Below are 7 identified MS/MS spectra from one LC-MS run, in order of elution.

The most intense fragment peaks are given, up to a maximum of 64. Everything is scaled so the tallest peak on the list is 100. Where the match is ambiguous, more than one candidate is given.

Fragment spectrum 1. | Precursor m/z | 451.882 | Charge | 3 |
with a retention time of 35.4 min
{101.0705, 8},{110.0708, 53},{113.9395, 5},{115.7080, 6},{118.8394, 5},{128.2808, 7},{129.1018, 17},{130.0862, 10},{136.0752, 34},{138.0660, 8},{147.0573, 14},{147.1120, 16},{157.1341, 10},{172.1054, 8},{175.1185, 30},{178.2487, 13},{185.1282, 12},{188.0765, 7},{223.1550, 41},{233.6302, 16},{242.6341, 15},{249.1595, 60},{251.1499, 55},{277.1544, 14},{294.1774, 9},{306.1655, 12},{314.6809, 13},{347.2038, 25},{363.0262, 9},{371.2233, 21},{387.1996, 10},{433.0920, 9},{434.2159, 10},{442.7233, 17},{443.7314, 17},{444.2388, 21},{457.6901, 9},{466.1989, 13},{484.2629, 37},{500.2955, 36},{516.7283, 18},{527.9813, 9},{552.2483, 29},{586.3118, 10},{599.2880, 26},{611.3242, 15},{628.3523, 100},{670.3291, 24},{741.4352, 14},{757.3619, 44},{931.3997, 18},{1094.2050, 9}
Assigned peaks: 175.1185 is y1 +R; 347.2038 is y3 +TA; 484.2629 is y4 +H; 242.6341 is y4 2+; 599.2880 is y5 +D; 670.3291 is y6 +A; 757.3619 is y7 +S; 931.3997 is y8 +C[+71.0371]; 466.1989 is y8 2+; 516.7283 is y9 2+ +T; 552.2483 is y10 2+ +A; 251.1499 is b2 +HL; 233.6302 is y4-H2O 2+; 457.6901 is y8-NH3 2+; 223.1550 is a2; 157.1341 is internal LA-CO; 185.1282 is internal LA; 110.0708 is imm. H
Best match: HLATC[+71.0371]SADHTAR
Estimated probability: 90%
Lower-ranked matches: none close
Neutral mass: 1352.624 Da

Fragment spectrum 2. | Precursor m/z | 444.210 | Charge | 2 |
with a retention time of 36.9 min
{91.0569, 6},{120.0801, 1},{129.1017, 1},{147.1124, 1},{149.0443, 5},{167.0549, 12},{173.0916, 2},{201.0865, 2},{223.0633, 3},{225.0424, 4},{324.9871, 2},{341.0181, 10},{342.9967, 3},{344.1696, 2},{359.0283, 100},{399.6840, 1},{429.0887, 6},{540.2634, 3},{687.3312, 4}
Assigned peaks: 540.2634 is y5; 687.3312 is y6 +F; 344.1696 is y6 2+; 201.0865 is b2 +AE; 399.6840 is y7-H2O 2+; 173.0916 is a2; 120.0801 is imm. F
Best match: AEFGGHNR
Estimated probability: 90%
Lower-ranked matches: none close
Bond coverage: 2 of 7 | Neutral mass: 886.405 Da

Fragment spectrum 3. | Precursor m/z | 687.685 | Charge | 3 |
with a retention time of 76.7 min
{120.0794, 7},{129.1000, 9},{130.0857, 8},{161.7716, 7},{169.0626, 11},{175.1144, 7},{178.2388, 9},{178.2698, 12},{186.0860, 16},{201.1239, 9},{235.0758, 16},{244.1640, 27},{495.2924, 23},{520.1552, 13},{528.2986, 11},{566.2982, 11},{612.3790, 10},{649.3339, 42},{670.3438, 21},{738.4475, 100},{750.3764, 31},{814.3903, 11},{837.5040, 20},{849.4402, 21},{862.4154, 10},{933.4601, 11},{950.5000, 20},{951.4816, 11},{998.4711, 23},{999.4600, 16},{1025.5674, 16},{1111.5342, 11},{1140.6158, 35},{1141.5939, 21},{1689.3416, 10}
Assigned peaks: 649.3339 is y5; 750.3764 is y6 +T; 849.4402 is y7 +V; 950.5000 is y8 +T; 186.0860 is b2 +GQ; 998.4711 is b9; 1111.5342 is b10 +I; 130.0857 is y1-NH3; 933.4601 is y8-NH3; 169.0626 is b2-NH3; 120.0794 is imm. F
Best match: GQFTAHVEQITVTPYQNK
Estimated probability: 90%
Lower-ranked matches: none close
Bond coverage: 6 of 17 | Neutral mass: 2060.033 Da

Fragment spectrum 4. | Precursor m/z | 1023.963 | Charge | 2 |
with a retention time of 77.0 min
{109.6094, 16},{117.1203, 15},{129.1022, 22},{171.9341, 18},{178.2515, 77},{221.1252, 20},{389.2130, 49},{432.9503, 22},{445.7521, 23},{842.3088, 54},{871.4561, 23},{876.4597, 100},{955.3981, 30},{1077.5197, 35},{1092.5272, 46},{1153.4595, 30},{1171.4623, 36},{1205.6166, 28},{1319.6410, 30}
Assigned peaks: 389.2130 is y4; 876.4597 is y8; 1092.5272 is y10 +SE; 1205.6166 is y11 +L; 1319.6410 is y12 +N; 842.3088 is b7; 955.3981 is b8 +L; 1171.4623 is b10 +SE; 129.1022 is y1-H2O; 1153.4595 is b10-H2O
Best match: (+42.01)-MNTDSHNLSEPYNIGGQK
Estimated probability: 90%
Lower-ranked matches: none close
Bond coverage: 5 of 17 | Neutral mass: 2045.911 Da

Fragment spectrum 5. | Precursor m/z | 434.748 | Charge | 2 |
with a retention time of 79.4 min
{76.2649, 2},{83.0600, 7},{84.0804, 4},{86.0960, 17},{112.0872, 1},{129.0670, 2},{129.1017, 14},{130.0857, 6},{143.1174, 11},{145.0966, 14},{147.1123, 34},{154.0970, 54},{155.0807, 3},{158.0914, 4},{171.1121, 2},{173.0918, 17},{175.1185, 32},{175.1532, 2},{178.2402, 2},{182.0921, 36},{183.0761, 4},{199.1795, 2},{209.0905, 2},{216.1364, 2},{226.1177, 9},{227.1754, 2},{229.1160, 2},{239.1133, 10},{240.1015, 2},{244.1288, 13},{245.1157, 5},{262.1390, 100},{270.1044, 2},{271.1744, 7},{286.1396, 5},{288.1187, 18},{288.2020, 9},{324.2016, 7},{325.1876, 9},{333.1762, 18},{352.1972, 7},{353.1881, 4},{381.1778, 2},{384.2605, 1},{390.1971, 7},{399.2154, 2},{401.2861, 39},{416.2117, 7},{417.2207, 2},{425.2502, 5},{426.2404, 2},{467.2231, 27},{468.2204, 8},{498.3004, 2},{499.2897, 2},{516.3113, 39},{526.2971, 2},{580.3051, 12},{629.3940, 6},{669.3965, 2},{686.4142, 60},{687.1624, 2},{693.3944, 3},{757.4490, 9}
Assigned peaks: 175.1185 is y1 +R; 288.2020 is y2 +L; 401.2861 is y3 +L; 516.3113 is y4 +D; 629.3940 is y5 +I; 686.4142 is y6 +G; 757.4490 is y7 +A; 183.0761 is b2 +(-17.03)-QA; 240.1015 is b3 +G; 353.1881 is b4 +I; 158.0914 is y1-NH3; 271.1744 is y2-NH3; 384.2605 is y3-NH3; 498.3004 is y4-H2O; 499.2897 is y4-NH3; 669.3965 is y6-NH3; 155.0807 is a2; 325.1876 is a4; 426.2404 is precursor-NH3 2+; 286.1396 is internal GID; 86.0960 is imm. L/I; 112.0872 is imm. R-NH3
Best match: (-17.03)-QAGIDLLR
Estimated probability: 99%
Lower-ranked matches: none close
Bond coverage: 7 of 7 | Neutral mass: 867.481 Da

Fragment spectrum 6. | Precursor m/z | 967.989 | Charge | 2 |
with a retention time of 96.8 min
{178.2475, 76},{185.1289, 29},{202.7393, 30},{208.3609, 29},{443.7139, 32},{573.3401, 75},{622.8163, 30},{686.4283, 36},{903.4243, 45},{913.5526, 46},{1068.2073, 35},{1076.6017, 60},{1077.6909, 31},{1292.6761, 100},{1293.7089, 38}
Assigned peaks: 573.3401 is y5; 686.4283 is y6 +L; 913.5526 is y8 +NI; 1076.6017 is y9 +Y; 1292.6761 is y11 +SE
Best match: EVDADISEYNILPSTIR
Estimated probability: 90%
Lower-ranked matches: none close
Bond coverage: 5 of 16 | Neutral mass: 1933.963 Da

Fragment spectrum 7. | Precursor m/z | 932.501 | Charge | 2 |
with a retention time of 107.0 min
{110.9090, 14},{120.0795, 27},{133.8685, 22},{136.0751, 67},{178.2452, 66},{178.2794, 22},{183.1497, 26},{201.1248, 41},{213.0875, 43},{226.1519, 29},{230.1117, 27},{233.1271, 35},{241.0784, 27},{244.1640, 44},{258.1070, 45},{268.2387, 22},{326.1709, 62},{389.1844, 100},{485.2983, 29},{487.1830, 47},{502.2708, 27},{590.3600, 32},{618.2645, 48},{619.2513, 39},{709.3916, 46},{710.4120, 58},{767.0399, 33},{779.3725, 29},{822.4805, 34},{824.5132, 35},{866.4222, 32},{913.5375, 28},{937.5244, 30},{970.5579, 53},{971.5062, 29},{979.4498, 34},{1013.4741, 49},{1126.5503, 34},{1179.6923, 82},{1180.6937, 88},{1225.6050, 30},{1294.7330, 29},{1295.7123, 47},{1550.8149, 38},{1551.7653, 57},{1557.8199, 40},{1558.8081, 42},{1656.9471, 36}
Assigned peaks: 779.3725 is y7; 866.4222 is y8 +S; 1013.4741 is y9 +F; 1126.5503 is y10 +I; 1550.8149 is y14; 201.1248 is b2 +SI; 120.0795 is imm. F
Best match: SIIPDIVIFSDTSELSK
Estimated probability: 90%
Lower-ranked matches: none close
Bond coverage: 6 of 16 | Neutral mass: 1862.987 Da

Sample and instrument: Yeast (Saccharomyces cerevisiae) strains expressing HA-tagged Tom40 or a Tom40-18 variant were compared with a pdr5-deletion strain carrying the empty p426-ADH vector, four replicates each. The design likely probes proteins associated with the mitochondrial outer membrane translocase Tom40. Experimental condition: organism: Saccharomyces cerevisiae. Peptides were produced with trypsin as the protease. Peptide fragmentation: HCD.